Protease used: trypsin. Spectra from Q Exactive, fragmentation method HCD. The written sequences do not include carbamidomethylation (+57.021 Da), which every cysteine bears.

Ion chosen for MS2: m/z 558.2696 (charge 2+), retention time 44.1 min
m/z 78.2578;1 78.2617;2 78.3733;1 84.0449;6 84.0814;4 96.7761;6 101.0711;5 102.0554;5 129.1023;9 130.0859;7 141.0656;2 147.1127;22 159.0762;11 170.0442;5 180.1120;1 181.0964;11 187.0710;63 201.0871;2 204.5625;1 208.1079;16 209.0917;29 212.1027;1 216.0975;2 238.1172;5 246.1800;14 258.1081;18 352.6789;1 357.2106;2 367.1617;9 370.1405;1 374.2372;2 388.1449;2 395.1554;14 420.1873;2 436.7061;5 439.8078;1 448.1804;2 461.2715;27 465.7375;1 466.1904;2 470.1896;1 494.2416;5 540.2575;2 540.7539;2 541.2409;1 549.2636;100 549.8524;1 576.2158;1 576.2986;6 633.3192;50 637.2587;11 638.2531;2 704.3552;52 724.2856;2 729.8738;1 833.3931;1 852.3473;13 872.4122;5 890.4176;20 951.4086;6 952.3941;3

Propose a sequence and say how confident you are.
#1 QPGEAGDSQVK, probability 99%

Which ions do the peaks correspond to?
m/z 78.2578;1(?) 78.2617;2(?) 78.3733;1(?) 84.0449;6(immonium E-18) 84.0814;4(immonium K-17) 96.7761;6(?) 101.0711;5(a1) 102.0554;5(immonium E) 129.1023;9(y1-18) 130.0859;7(y1-17) 141.0656;2(?) 147.1127;22(y1) 159.0762;11(int(GE-28)) 170.0442;5(?) 180.1120;1(?) 181.0964;11(?) 187.0710;63(int(GE)) 201.0871;2(int(EA)) 204.5625;1(?) 208.1079;16(b2-18) 209.0917;29(b2-17) 212.1027;1(?) 216.0975;2(int(SQ)) 238.1172;5(?) 246.1800;14(y2) 258.1081;18(int(GEA)) 352.6789;1(y7^2) 357.2106;2(y3-17) 367.1617;9(?) 370.1405;1(?) 374.2372;2(y3) 388.1449;2(int(GDSQ)) 395.1554;14(b4-17) 420.1873;2(?) 436.7061;5(y9-18^2) 439.8078;1(?) 448.1804;2(?) 461.2715;27(y4) 465.7375;1(?) 466.1904;2(b5-17) 470.1896;1(?) 494.2416;5(y10^2) 540.2575;2(?) 540.7539;2(?) 541.2409;1(?) 549.2636;100(precursor-18^2) 549.8524;1(?) 576.2158;1(?) 576.2986;6(y5) 633.3192;50(y6) 637.2587;11(b7-18) 638.2531;2(?) 704.3552;52(y7) 724.2856;2(b8-18) 729.8738;1(?) 833.3931;1(y8) 852.3473;13(b9-18) 872.4122;5(y9-18) 890.4176;20(y9) 951.4086;6(b10-18) 952.3941;3(b10-17)

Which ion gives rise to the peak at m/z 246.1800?
The ion y2 gives the peak at m/z 246.1800; it corresponds to the last 2 residues (VK), charge 1+.

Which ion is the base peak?
m/z 549.2636 is due to precursor-18^2, that is, the whole peptide after loss of water.

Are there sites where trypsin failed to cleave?
None.